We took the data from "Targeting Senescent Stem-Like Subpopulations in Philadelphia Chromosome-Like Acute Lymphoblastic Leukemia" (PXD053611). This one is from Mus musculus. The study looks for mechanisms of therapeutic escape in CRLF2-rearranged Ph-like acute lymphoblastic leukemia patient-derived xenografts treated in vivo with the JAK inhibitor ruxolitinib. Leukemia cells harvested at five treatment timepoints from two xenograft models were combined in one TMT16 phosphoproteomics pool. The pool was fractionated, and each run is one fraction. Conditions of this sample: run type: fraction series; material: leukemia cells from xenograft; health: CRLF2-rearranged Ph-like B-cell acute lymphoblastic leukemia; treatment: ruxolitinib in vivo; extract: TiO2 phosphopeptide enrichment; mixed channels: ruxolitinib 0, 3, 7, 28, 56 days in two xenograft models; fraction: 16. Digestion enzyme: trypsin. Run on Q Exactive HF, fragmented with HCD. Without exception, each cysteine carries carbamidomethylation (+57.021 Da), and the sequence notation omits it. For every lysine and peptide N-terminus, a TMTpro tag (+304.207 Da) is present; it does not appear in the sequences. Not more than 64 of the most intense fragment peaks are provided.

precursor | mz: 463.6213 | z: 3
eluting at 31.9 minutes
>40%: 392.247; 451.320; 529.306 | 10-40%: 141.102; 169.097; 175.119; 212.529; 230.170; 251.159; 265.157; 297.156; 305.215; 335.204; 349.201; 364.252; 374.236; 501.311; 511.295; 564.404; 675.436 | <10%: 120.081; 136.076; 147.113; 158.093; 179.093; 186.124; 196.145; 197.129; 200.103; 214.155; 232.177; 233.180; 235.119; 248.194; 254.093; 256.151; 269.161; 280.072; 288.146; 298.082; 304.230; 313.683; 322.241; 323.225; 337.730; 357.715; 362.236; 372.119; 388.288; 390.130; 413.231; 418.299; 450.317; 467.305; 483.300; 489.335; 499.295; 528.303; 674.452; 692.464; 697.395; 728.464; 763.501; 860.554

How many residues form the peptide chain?
The peptide is 7 residues long.

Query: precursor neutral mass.
1387.842 Da, from (m/z − 1.00728) × 3.

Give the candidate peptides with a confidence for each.
SHPAQLK 99%

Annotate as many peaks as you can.
451.320 [y1], 564.404 [y2], 692.464 [y3], 763.501 [y4], 860.554 [y5], 392.247 [b1], 529.306 [b2], 265.157 [b2++], 313.683 [b3++], 697.395 [b4], 349.201 [b4++], 413.231 [b5++], 674.452 [y3-H2O], 675.436 [y3-NH3], 511.295 [b2-H2O], 256.151 [b2-H2O++], 364.252 [a1], 501.311 [a2], 141.102 [int PA-CO], 169.097 [int PA], 200.103 [int AQ], 235.119 [int HP], 297.156 [int PAQ], 305.215 [cleaved tag]